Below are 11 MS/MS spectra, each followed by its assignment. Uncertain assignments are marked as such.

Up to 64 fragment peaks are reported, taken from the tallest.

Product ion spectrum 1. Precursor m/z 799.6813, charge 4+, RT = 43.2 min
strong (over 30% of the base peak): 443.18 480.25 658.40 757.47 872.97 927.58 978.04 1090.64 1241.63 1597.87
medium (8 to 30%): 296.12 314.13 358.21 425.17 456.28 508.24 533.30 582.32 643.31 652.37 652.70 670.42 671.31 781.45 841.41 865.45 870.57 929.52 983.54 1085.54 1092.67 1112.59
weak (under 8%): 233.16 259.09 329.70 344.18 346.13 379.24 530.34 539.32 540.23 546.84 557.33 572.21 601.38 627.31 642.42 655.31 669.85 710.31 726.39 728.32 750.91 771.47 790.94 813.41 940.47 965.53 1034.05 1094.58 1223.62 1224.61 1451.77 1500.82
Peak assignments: internal EE (259.09), internal EPS-H2O (296.12), internal EPS (314.13), y6++ (329.70), internal TIE (344.18), internal SEE (346.13), internal PLF (358.21), y7++ (379.24), internal EPSE (443.18), b4 (456.28), internal PAD[Dehydrated]EL (508.24), y4 (530.34), y15+++ (533.30), b5-H2O (539.32), internal PSEEP (540.23), b5 (557.33), y16+++ (582.32), y5 (601.38), a6 (642.42), y18+++ (652.37), y6 (658.40), b12++ (669.85), b6 (670.42), internal PAD[Dehydrated]ELY (671.31), b13++ (726.39), y14++ (750.91), y7 (757.47), b7-H2O (781.45), y15-NH3++ (790.94), y16++ (872.97), y9 (927.58), y17++ (929.52), b9-H2O (965.53), y18++ (978.04), b9 (983.54), y19-NH3++ (1034.05), y10 (1090.64), b10-H2O (1094.58), b10 (1112.59), b11-H2O (1223.62), b11-NH3 (1224.61), b11 (1241.63), b13 (1451.77), y14 (1500.82), y15 (1597.87)
Potential peptides:
#1 KLDVTIEPSEEPLFPAD[Dehydrated]ELYGIVGANLKR (more likely than not)
#2 KLDVTIEPSEEPLFPADE[Dehydrated]LYGIVGANLKR (less likely)

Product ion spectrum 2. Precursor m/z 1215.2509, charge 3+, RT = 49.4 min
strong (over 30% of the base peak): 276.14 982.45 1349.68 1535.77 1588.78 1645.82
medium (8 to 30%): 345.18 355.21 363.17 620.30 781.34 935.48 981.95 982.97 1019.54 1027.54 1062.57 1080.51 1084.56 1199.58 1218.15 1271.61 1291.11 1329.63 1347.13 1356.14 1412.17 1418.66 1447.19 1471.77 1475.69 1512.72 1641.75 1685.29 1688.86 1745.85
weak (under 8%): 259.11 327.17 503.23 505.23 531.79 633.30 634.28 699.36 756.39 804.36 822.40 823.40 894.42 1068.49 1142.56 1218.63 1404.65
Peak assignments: b2-NH3 (259.11), b2 (276.14), internal SSAV (345.18), y3 (355.21), b3 (363.17), b5-H2O (503.23), b6 (620.30), y6 (699.36), b8-H2O (804.36), y14++ (823.40), b9 (935.48), y9 (1027.54), y10 (1142.56), y22++ (1291.11), y25++ (1447.19), y12 (1475.69), y26++ (1512.72), y13 (1588.78), y14 (1645.82)
Potential peptides:
#1 FQSSAVMALQEAC[Carbamidomethyl]EAYLVGLFE[Carbamidomethyl]DTNLC[Carbamidomethyl]AIHAK (less likely)
#2 FQSSAVMALQEAC[Carbamidomethyl]EAYLVGLFED[Carbamidomethyl]TNLC[Carbamidomethyl]AIHAK (less likely)

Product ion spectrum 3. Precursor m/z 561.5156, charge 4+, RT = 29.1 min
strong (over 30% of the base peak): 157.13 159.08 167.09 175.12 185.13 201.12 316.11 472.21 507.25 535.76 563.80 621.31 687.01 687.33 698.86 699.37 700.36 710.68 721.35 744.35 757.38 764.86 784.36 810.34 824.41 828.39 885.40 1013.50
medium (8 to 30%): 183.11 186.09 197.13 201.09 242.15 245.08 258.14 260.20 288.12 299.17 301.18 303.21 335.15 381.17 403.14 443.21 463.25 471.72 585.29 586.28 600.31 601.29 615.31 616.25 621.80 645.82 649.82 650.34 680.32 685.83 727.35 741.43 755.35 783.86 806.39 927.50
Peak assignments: y2 (303.21), y3 (463.25), y9++ (507.25), y10++ (563.80), y4 (600.31), b6 (616.25), y11++ (621.31), y12++ (685.83), y13++ (721.35), y14++ (764.86), b8-H2O (784.36), y9 (1013.50)
Potential peptides:
#1 AATGEE[Carbamidomethyl]VSAEDLGGADLHC[Carbamidomethyl]RK (less likely)
#2 AATGE[Carbamidomethyl]EVSAEDLGGADLHC[Carbamidomethyl]RK (less likely)
#3 [Carbamidomethyl]-AATGEEVSAEDLGGADLHC[Carbamidomethyl]RK (less likely)

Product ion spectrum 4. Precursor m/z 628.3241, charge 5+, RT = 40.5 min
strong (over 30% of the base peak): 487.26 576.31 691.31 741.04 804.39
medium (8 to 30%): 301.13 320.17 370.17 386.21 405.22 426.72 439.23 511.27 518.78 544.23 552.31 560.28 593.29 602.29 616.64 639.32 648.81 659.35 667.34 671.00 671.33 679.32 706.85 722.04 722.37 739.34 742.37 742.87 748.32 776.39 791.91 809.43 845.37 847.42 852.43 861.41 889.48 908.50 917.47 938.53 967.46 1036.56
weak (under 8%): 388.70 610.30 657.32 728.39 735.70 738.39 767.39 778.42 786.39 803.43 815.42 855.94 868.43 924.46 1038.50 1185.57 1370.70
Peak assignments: no assignments
Potential peptides: unassigned

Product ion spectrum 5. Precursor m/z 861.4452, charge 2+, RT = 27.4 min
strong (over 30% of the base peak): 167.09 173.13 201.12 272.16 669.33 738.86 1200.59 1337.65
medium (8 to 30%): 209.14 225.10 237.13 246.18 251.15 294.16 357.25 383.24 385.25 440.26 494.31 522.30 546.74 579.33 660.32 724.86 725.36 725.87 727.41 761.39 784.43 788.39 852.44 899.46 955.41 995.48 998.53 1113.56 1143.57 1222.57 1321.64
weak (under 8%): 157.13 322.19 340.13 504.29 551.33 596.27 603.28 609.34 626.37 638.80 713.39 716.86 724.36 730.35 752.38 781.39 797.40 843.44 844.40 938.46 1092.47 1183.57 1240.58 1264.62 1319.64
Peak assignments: a2 (173.13), b2 (201.12), internal HS (225.10), y2 (246.18), internal IH (251.15), b3 (272.16), internal VH[Carbamidomethyl] (294.16), internal AIH (322.19), internal HSD (340.13), a4 (357.25), b4 (385.25), y3 (440.26), a5 (494.31), b5-H2O (504.29), b5 (522.30), b6 (609.34), y5 (626.37), y12-H2O++ (660.32), y12++ (669.33), y6 (713.39), y13-H2O++ (716.86), b7 (724.36), y13++ (725.87), b14++ (738.86), y14-H2O++ (752.38), y14++ (761.39), y7 (784.43), b15++ (788.39), precursor-H2O++ (852.44), y8 (899.46), b9 (938.46), y9 (998.53), y10 (1113.56), b12 (1183.57), y11 (1200.59), b13-H2O (1264.62), y12-H2O (1319.64), y12 (1337.65)
Potential peptides:
#1 TVAIHSDVDASSVH[Carbamidomethyl]VK (about even)

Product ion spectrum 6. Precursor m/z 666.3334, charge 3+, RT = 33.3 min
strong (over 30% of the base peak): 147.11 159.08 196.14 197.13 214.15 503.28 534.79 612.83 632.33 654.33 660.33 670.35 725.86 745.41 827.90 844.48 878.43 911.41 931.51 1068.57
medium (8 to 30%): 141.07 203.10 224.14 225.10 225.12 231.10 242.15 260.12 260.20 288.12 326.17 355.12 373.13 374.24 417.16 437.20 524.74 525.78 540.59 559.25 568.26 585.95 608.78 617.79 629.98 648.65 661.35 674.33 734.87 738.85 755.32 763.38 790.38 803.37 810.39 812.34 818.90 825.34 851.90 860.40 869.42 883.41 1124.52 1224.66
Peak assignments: y1 (147.11), a2 (214.15), b2-H2O (224.14), internal HS (225.10), b2-NH3 (225.12), b2 (242.15), internal TE[Carbamidomethyl]-CO (260.12), y2 (260.20), internal TE[Carbamidomethyl] (288.12), b3-NH3 (326.17), internal EEN-H2O (355.12), internal EEN (373.13), y3 (374.24), internal TE[Carbamidomethyl]E (417.16), y4 (503.28), b9-H2O++ (524.74), y9-H2O++ (525.78), y9++ (534.79), b10-H2O++ (568.26), y15+++ (585.95), y11++ (612.83), b11-H2O++ (617.79), y5 (632.33), precursor-H2O+++ (660.33), y12-H2O++ (661.35), y12++ (670.35), b12-H2O++ (674.33), y13-H2O++ (725.86), y13++ (734.87), b13-H2O++ (738.85), y6 (745.41), b6-H2O (755.32), b14-H2O++ (803.37), b7-H2O (812.34), y14-H2O++ (818.90), y14++ (827.90), y7 (844.48), b15-H2O++ (860.40), y15-H2O++ (869.42), y15++ (878.43), b8-H2O (911.41), y8 (931.51), y9 (1068.57), y11 (1224.66)
Potential peptides:
#1 QLTE[Carbamidomethyl]EDGVHSVIEENIK (about even)
#2 QLTEE[Carbamidomethyl]DGVHSVIEENIK (less likely)

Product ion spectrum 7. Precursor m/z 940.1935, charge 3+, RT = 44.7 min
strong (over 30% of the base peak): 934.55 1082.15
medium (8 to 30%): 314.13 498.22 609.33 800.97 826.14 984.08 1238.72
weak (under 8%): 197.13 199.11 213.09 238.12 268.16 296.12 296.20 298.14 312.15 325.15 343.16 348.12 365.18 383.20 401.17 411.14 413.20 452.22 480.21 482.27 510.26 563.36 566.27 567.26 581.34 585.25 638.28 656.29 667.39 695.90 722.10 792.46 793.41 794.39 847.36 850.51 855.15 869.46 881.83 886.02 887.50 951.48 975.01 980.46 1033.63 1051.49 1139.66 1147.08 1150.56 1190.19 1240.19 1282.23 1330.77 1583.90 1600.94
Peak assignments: internal PV (197.13), internal PT (199.11), internal DP (213.09), b3-H2O (238.12), internal PTD-H2O (296.12), internal PVV (296.20), internal DPV (312.15), internal PTD (314.13), b4-H2O (325.15), b4 (343.16), internal PSPT (383.20), internal SPTD (401.17), internal TDPV (413.20), internal PSPTD (498.22), internal PTDPV (510.26), internal PVVPAV (563.36), internal PTDPVV (609.33), b7-H2O (638.28), b7 (656.29), y12++ (667.39), y13++ (695.90), y15-NH3++ (792.46), y15++ (800.97), y16++ (850.51), y25+++ (855.15), y17++ (886.02), y26+++ (887.50), y18++ (934.55), b10 (951.48), y19++ (984.08), y20++ (1033.63), y21++ (1082.15), y10 (1139.66), y23++ (1190.19), y24++ (1238.72), y25++ (1282.23), y26++ (1330.77), y15-NH3 (1583.90), y15 (1600.94)
Potential peptides:
#1 ASPSPTDPVVPAVPIGPPPAGFRD[Dehydrated]ILLR (more likely than not)

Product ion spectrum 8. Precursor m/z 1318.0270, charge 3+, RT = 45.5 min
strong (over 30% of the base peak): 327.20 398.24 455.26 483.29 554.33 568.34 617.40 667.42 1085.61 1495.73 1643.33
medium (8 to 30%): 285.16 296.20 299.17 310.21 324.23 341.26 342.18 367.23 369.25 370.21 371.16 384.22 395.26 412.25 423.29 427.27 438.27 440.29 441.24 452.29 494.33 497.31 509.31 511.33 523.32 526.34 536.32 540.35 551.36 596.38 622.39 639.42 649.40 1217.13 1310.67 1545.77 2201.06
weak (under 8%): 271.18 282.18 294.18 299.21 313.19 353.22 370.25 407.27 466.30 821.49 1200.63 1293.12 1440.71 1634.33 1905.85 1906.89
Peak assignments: internal API (282.18), y2 (294.18), internal VPV (296.20), internal AAGV (299.17), internal IAAG (313.19), internal PII (324.23), internal AIAA (327.20), a4 (341.26), internal GVPV (353.22), b4 (369.25), internal PGTD (371.16), internal VPVV (395.26), y3 (407.27), b5 (440.29), b6 (511.33), a7 (540.35), b7 (568.34), y5 (617.40), a8 (639.42), b8-H2O (649.40), b8 (667.42), y7 (821.49), y9 (1085.61), y10 (1200.63), y23++ (1310.67), y27++ (1495.73), y13-H2O (1545.77), y30-H2O++ (1634.33), y30++ (1643.33)
Potential peptides:
#1 AIAIAAGVPVVPGTDAPITSLHEAHEFSN[Deamidated]TYGFPIIFK (highly likely)
PTMs: deamidation on N29 | Matched intensity: 48%

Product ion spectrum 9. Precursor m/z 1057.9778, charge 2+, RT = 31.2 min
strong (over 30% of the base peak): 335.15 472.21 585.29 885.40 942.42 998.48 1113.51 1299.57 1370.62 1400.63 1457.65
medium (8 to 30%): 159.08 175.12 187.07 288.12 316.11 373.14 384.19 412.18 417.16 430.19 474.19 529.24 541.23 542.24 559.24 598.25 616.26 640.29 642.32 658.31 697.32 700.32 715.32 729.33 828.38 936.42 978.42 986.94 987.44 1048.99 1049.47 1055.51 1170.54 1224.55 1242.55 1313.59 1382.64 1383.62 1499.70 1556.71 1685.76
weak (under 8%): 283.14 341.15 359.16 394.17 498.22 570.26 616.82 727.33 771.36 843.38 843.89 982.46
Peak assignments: internal TG (159.08), y1 (175.12), internal GE (187.07), b4-H2O (283.14), internal TGE (288.12), internal GEE (316.11), y2 (335.15), internal ATGE (359.16), internal AE[Carbamidomethyl]D (373.14), b5-H2O (412.18), internal TGEE (417.16), b5 (430.19), y3 (472.21), b6-H2O (541.23), b6 (559.24), y4 (585.29), b7-H2O (640.29), b7 (658.31), y5 (700.32), b8-H2O (727.33), y13++ (729.33), y6 (771.36), y7 (828.38), y15++ (843.38), y8 (885.40), y17++ (936.42), y18-NH3++ (978.42), y18++ (986.94), y18++ M+1 (987.44), y9 (998.48), precursor-H2O++ (1048.99), precursor-NH3++ (1049.47), y10 (1113.51), y11 (1299.57), y12 (1370.62), y13 (1457.65), y14 (1556.71), y15 (1685.76)
Potential peptides:
#1 AATGEEVSAE[Carbamidomethyl]DLGGADLHC[Carbamidomethyl]R (about even)
#2 AATGEEVSAED[Carbamidomethyl]LGGADLHC[Carbamidomethyl]R (less likely)

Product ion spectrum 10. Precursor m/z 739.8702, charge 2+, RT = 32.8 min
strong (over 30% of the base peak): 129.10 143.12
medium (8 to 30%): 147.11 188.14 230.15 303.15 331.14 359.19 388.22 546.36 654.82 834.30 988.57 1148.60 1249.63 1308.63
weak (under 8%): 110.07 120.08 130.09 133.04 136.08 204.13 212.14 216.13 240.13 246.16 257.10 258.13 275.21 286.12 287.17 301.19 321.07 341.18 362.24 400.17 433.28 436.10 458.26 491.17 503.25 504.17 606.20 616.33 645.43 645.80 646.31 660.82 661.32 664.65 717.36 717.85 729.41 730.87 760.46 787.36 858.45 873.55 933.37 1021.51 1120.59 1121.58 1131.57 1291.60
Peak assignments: y1-H2O (129.10), y1-NH3 (130.09), imm(C(cam)) (133.04), a1 (143.12), y1 (147.11), internal SK-CO (188.14), internal SK (216.13), y2 (275.21), internal ASK (287.17), a2 (303.15), internal C[Carbamidomethyl]C[Carbamidomethyl] (321.07), b2 (331.14), y3 (362.24), y4 (433.28), internal C[Carbamidomethyl]C[Carbamidomethyl]D (436.10), b3 (491.17), y5 (546.36), b4 (606.20), y6 (645.43), y11-H2O++ (645.80), y11-NH3++ (646.31), y11++ (654.82), precursor-H2O++ (730.87), y7 (760.46), b6 (834.30), y8 (873.55), b7 (933.37), y9 (988.57), y10-NH3 (1131.57), y10 (1148.60), y11-NH3 (1291.60), y11 (1308.63)
Potential peptides:
#1 [Carbamidomethyl]-IC[Carbamidomethyl]C[Carbamidomethyl]DLDVLASKK (more likely than not)

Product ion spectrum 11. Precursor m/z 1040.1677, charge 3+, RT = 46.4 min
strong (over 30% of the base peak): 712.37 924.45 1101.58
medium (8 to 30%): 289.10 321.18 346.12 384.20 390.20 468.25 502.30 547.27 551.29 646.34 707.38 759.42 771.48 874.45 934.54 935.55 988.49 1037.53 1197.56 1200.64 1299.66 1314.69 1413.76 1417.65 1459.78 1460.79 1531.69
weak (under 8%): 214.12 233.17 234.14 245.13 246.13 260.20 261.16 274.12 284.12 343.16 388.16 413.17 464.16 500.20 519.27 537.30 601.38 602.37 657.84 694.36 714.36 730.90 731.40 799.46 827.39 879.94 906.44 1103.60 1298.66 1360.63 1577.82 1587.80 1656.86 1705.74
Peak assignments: no assignments
Potential peptides: no reliable match

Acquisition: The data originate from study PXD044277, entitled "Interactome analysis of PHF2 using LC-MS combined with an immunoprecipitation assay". Source organism: Homo sapiens. The study seeks proteins that interact with the histone demethylase PHF2 in liver cancer cells. HepG2 cells expressing Flag/SBP-tagged PHF2 were lysed, and PHF2 complexes were pulled down with either anti-Flag or streptavidin affinity beads, then identified by LC-MS/MS. Sample conditions: strain: HepG2; material: cells; genotype: overexpression of Flag/SBP-tagged PHF2; extract: streptavidin affinity pull-down; treatment: bait: Flag/SBP-PHF2. Digestion enzyme: trypsin. Mass spectrometer: Q Exactive. Fragmentation method: HCD.